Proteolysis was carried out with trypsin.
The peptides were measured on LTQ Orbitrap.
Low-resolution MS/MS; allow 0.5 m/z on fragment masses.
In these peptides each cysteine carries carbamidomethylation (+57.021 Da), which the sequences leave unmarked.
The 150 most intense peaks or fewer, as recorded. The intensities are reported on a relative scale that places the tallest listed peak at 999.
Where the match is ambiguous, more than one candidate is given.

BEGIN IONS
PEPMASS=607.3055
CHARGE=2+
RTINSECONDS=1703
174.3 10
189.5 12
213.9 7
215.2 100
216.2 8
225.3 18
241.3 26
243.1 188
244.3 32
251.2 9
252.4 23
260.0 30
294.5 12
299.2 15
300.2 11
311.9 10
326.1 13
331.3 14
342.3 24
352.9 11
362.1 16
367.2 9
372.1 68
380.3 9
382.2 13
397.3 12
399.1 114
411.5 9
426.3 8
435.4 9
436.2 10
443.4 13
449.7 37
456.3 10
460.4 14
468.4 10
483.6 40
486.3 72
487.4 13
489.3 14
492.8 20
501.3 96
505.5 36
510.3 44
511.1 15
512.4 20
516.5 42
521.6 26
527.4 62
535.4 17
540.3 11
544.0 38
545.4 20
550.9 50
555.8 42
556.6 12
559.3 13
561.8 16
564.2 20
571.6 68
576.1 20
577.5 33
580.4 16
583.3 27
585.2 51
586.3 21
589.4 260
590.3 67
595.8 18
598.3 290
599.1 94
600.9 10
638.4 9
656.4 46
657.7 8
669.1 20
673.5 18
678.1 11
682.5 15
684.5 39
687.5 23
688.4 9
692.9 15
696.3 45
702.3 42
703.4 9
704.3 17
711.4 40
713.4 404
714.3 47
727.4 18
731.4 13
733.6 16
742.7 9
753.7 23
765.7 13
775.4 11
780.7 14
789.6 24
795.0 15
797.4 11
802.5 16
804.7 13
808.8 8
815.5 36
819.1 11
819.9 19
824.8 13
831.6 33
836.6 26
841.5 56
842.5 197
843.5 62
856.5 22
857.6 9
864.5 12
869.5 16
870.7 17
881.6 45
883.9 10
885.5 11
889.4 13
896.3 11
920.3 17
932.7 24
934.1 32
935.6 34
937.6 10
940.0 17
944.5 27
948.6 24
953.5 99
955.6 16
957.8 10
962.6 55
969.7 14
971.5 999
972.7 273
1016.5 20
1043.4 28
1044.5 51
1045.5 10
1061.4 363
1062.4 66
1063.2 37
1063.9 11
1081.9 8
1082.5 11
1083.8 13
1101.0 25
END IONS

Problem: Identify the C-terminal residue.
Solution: K, that is, lysine.

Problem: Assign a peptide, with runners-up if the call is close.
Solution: LEEEGEQFVK(+6)
Probability: 99%

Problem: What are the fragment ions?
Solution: y(3) at 399.1, y(4) at 527.4, y(5) at 656.4, y(6) at 713.4, y(7) at 842.5, y(8) at 971.5, b(2) at 243.1, b(3) at 372.1, b(4) at 501.3, b(6) at 687.5, b(7) at 815.5, b(8) at 962.6, b(9) at 1061.4, y(4)-NH3 at 510.3, y(6)-NH3 at 696.3, y(8)-H2O at 953.5, b(8)-H2O at 944.5, b(9)-H2O at 1043.4, b(9)-NH3 at 1044.5, a(2) at 215.2, prec-H2O++ at 598.3, b(6) 13C at 688.4, y(6) 13C at 714.3, y(7) 13C at 843.5, y(8) 13C at 972.7, b(9)-NH3 13C at 1045.5, b(9) 13C at 1062.4

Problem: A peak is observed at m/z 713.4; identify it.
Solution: The signal at m/z 713.4 corresponds to y(6), namely the last 6 residues (GEQFVK), charge 1+.

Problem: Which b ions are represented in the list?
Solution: b2, b3, b4, b6, b7, b8 and b9.

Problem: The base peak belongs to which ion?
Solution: Ion y(8) is the peak at m/z 971.5: the last 8 residues (EEGEQFVK), charge 1+.

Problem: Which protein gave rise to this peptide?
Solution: Sterol carrier protein 2 (Scp2, P32020), residues 444 to 453.